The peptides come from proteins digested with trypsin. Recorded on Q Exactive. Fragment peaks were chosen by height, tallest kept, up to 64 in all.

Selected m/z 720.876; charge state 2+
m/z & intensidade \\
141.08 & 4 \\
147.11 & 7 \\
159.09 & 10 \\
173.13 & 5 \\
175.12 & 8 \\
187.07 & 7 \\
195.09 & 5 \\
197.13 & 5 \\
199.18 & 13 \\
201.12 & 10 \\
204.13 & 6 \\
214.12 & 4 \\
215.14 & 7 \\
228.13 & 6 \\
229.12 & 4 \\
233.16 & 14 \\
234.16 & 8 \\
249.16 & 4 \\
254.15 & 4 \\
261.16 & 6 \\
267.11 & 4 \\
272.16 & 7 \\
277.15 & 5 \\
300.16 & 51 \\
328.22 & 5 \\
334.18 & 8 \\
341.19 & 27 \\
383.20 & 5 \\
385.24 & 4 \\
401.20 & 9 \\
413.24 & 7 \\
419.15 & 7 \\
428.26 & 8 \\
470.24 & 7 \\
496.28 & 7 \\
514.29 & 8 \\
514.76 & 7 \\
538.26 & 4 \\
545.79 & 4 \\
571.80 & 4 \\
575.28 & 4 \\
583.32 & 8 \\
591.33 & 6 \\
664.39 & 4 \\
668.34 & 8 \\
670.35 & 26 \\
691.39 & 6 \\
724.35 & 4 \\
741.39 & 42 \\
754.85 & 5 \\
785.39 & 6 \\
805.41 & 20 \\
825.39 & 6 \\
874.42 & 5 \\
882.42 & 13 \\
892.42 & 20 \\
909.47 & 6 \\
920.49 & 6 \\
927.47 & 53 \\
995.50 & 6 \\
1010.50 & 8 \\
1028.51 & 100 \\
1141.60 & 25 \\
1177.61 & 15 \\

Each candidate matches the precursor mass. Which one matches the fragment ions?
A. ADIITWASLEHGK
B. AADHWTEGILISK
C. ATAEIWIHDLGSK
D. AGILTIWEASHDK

ADIITWASLEHGK, listed as A. Tally of matched b and y ions: 15 for A, 1 for B, 1 for C and 1 for D.

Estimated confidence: high
Assignments: 147.11 is y1, 173.13 is int(SL-CO), 187.07 is b2, 195.09 is int(HG), 197.13 is int(IT-H2O), 201.12 is int(SL), 204.13 is y2, 215.14 is int(IT), 229.12 is int(DI), 267.11 is int(EH), 272.16 is a3, 300.16 is b3, 328.22 is int(IIT), 341.19 is y3, 385.24 is a4, 401.20 is int(ASLE), 413.24 is b4, 470.24 is y4, 496.28 is b5-H2O, 514.29 is b5, 514.76 is y9 2+, 583.32 is y5, 670.35 is y6, 741.39 is y7, 927.47 is y8, 1010.50 is y9-H2O, 1028.51 is y9, 1141.60 is y10